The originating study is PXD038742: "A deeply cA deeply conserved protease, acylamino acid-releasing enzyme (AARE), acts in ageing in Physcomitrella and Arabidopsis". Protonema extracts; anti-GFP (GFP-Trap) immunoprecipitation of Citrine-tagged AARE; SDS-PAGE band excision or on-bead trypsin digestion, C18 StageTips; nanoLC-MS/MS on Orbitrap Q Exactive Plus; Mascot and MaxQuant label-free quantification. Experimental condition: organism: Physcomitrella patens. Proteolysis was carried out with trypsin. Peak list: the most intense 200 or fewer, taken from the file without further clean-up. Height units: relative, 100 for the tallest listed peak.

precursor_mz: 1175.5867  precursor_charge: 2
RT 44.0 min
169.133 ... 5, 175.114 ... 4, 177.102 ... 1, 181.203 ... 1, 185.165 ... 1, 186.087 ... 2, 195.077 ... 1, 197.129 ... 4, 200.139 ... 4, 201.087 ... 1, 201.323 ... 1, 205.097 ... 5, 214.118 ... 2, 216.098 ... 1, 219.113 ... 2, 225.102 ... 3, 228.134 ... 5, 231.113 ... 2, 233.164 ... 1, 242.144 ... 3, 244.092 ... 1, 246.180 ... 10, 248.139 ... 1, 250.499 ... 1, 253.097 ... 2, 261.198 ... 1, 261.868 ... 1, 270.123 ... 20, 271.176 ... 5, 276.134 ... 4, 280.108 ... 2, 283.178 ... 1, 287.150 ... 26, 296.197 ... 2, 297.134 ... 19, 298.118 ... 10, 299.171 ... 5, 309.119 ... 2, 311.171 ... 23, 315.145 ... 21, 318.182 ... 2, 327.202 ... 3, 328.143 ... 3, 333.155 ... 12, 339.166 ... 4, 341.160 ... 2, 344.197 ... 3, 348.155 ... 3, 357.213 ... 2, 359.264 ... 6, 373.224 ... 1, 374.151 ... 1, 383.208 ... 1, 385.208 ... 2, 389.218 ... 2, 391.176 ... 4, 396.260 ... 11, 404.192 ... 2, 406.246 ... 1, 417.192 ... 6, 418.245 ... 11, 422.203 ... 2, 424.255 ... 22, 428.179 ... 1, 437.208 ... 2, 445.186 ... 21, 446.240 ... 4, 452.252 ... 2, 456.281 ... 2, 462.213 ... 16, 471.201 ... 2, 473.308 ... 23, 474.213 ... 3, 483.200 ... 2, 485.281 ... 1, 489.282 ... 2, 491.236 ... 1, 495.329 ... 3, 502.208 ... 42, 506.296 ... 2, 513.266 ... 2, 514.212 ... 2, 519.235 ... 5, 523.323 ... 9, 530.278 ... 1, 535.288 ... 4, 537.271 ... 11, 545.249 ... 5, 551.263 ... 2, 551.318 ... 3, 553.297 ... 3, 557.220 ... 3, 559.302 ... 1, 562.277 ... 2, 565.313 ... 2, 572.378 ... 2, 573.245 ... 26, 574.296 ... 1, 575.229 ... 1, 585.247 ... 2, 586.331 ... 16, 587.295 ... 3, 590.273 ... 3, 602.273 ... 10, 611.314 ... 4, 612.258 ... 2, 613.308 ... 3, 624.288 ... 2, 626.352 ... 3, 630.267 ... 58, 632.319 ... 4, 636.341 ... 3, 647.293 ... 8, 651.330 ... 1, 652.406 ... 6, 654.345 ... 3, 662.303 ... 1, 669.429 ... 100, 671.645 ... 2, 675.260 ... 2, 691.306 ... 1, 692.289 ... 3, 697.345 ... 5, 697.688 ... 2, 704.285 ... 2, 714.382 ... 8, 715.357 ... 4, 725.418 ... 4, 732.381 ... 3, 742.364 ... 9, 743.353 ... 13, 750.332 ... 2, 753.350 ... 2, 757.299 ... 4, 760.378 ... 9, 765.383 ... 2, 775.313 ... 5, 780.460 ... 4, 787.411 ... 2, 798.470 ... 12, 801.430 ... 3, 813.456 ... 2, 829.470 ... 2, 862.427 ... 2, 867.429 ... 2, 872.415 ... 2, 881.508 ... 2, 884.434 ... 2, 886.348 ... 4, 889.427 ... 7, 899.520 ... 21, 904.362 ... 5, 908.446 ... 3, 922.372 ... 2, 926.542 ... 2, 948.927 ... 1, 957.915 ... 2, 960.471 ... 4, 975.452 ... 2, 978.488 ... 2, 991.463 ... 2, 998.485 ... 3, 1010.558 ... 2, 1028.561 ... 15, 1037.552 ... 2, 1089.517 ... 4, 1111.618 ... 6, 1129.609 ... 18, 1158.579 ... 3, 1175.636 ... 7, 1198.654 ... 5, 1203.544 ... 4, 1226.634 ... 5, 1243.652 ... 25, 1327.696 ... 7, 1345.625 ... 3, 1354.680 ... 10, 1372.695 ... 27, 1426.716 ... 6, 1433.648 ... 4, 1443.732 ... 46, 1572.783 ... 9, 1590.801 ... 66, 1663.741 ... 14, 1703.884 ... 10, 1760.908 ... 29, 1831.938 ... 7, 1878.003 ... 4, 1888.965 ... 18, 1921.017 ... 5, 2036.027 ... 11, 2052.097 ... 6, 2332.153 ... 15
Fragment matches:
246.180	y2 +VK
359.264	y3 +I
473.308	y4 +N
572.378	y5 +V
669.429	y6 +P
798.470	y7 +E
899.520	y8 +T
1028.561	y9 +E
1129.609	y10 +T
565.313	y10++
1243.652	y11 +N
1372.695	y12 +E
1443.732	y13 +A
1590.801	y14 +F
1703.884	y15 +I
1760.908	y16 +G
1831.938	y17 +A
1888.965	y18 +G
2036.027	y19 +F
315.145	b2 +QW
462.213	b3 +F
519.235	b4 +G
590.273	b5 +A
647.293	b6 +G
760.378	b7 +I
978.488	b9 +FA
456.281	y4-NH3
652.406	y6-NH3
780.460	y7-H2O
881.508	y8-H2O
1010.558	y9-H2O
1226.634	y11-NH3
1354.680	y12-H2O
1426.716	y13-NH3
1572.783	y14-H2O
297.134	b2-H2O
298.118	b2-NH3
445.186	b3-NH3
502.208	b4-NH3
573.245	b5-NH3
630.267	b6-NH3
742.364	b7-H2O
743.353	b7-NH3
889.427	b8-H2O
960.471	b9-H2O
1089.517	b10-H2O
1433.648	b13-H2O
1663.741	b15-H2O
287.150	a2
491.236	a4
562.277	a5
732.381	a7
169.133	int(PV-CO)
177.102	int(FG-CO)
186.087	int(GAG)
197.129	int(PV)
200.139	int(NI-CO)
201.087	int(AE)
205.097	int(FG)
214.118	int(VN)
216.098	int(NT)
219.113	int(FA)
228.134	int(NI)
244.092	int(EN)
276.134	int(FGA)
299.171	int(GAGI)
311.171	int(PVN)
318.182	int(GIF)
327.202	int(VNI)
333.155	int(FGAG)
348.155	int(FAE)
389.218	int(AGIF)
391.176	int(WFG)
424.255	int(PVNI)
523.323	int(PVNIV)
Possible sequences:
1. QWFGAGIFAENTETEPVNIVK | 0.99
Mods: none
Molecular formula: C108H160N26O33
Precursor mass error: -2.2 ppm
Intensity explained: 71%
Bond coverage: 18 of 20
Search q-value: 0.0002
Measured neutral mass: 2349.159 Da
Order not shown by the fragments: Q1-W2, V20-K21